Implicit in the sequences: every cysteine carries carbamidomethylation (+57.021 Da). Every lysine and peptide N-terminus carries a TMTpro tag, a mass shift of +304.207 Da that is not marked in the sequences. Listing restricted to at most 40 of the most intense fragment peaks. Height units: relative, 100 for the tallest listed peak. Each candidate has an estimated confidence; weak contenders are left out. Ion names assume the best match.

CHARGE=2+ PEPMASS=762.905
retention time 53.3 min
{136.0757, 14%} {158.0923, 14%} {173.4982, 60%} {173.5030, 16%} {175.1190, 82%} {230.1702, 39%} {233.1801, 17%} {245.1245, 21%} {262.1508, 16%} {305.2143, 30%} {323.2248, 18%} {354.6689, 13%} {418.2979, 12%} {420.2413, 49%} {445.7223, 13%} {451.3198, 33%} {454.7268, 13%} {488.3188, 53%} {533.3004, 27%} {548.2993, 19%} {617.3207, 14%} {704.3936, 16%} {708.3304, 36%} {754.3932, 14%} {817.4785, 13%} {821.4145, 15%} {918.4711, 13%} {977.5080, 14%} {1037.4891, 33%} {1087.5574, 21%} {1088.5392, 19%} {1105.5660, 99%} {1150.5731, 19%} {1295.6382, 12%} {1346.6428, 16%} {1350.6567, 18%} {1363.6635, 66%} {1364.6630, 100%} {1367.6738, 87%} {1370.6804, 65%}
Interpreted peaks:
175.12,y(1) +R
262.15,y(2) +S
488.32,y(4) +LI
704.39,y(6) +SE
817.48,y(7) +I
977.51,y(8) +C
1105.57,y(9) +Q
420.24,b(1) +D
548.30,b(2) +Q
708.33,b(3) +C
821.41,b(4) +I
1037.49,b(6) +SE
1150.57,b(7) +L
158.09,y(1)-NH3
245.12,y(2)-NH3
1087.56,y(9)-H2O
1088.54,y(9)-NH3
754.39,parent-NH3(2+)
305.21,intact tag
Best hit: DQCISELISR
ID confidence: confident, 99%
Monoisotopic mass: 1523.7938 Da
Share of listed intensity explained: 47%
From protein: RB1-inducible coiled-coil protein 1 (Rb1cc1, D3ZHK4)
Location: 1130-1139
Taxon: Rattus norvegicus

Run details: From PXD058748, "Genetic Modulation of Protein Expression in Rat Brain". Derived from Rattus norvegicus. Experimental condition: material: whole brain. Proteolysis was carried out with trypsin. Fragmentation by HCD; spectra measured on Orbitrap Fusion.